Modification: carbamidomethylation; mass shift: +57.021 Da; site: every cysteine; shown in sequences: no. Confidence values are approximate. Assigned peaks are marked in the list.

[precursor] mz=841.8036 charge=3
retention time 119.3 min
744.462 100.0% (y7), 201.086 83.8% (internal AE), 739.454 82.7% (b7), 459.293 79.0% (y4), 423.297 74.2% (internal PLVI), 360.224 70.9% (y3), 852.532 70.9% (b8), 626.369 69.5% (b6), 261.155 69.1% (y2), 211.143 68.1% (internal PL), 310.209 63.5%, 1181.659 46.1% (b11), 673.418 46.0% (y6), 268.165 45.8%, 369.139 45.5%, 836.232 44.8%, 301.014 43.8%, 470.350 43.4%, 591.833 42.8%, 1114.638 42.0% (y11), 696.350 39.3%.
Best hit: MGKPLVIIAEEVEGEALATLVVNK (prob. 90%)
PTMs: none; Protein: Chaperonin GroEL (groEL, A0A0K2G9S5); Protein positions: 242-265; Taxon: Nitrospira moscoviensis; Precursor neutral mass: 2522.389 Da; Residues whose order the peaks leave open: M1-V6, A9-E11, V12-E13, G14-L17, T19-L20, N23-K24

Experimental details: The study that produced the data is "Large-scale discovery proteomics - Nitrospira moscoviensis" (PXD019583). The analysed material came from Nitrospira moscoviensis. Sample conditions: run type: fraction series; strain: M-1; genome: NZ_CP011801.1; material: cells; medium: NOB mineral salts medium with nitrite; setting: membrane bioreactor, steady state; extract: soluble protein fraction, high pH reversed-phase fractionated; fraction: high pH fraction 7. The proteins were cleaved with trypsin. Instrument: Q Exactive.